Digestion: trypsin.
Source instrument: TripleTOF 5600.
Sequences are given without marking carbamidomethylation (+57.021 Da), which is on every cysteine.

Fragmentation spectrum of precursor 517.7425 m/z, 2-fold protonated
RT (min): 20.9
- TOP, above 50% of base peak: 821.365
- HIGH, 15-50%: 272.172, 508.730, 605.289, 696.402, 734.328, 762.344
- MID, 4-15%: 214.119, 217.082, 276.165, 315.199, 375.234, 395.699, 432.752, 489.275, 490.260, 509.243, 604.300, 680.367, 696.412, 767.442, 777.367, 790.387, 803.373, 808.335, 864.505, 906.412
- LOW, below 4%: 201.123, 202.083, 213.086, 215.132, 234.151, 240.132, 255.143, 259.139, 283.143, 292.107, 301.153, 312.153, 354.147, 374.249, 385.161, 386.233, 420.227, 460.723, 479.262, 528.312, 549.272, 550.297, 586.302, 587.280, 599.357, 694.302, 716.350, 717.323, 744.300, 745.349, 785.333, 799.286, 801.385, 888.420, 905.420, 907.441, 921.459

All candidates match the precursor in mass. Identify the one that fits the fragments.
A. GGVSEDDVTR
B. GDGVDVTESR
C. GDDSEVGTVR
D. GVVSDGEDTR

A, i.e. GGVSEDDVTR.

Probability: 0.99
Identified fragments: 821.365 is y7, 605.289 is y5, 734.328 is y6, 508.730 is parent-H2O 2+, 490.260 is y4, 276.165 is y2, 217.082 is internal SE, 375.234 is y3, 214.119 is b3, 301.153 is b4, 201.123 is internal VT, 587.280 is y5-H2O, 283.143 is b4-H2O, 460.723 is y8 2+, 259.139 is y2-NH3